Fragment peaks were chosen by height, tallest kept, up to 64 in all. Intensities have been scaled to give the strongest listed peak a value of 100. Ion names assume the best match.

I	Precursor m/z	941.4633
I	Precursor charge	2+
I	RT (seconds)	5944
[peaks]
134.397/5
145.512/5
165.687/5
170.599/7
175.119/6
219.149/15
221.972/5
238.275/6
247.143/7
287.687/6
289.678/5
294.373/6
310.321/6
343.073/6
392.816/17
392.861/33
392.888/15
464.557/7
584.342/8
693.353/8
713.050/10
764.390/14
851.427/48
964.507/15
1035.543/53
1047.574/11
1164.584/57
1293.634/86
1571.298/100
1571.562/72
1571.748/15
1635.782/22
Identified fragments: 175.119 (y1); 693.353 (y5); 764.390 (y6); 851.427 (y7); 964.507 (y8); 1035.543 (y9); 1164.584 (y10); 1293.634 (y11); 1635.782 (y15); 247.143 (b2); 219.149 (a2)
Top candidate: VFGGDLEEALSAFEELR
Estimated confidence: 0.99
Next best: none close
Chemical formula: C84H128N20O29
Theoretical neutral mass: 1880.9156 Da
Share of listed intensity explained: 49%
Bond coverage: 9 of 16
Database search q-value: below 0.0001
From protein: TLC domain-containing protein (A0A3Q0KQN8)
Location: 2-18
Species: Schistosoma mansoni
Neutral mass: 1880.912 Da
Residues whose order the peaks leave open: V1-F2, G3-L6, F13-L16

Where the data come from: Material from Schistosoma mansoni was analysed. Conditions of this sample: material: esophageal fragment of adult worm; time: adult, 45 days after mouse infection. Digestion: trypsin. Run on Q Exactive HF.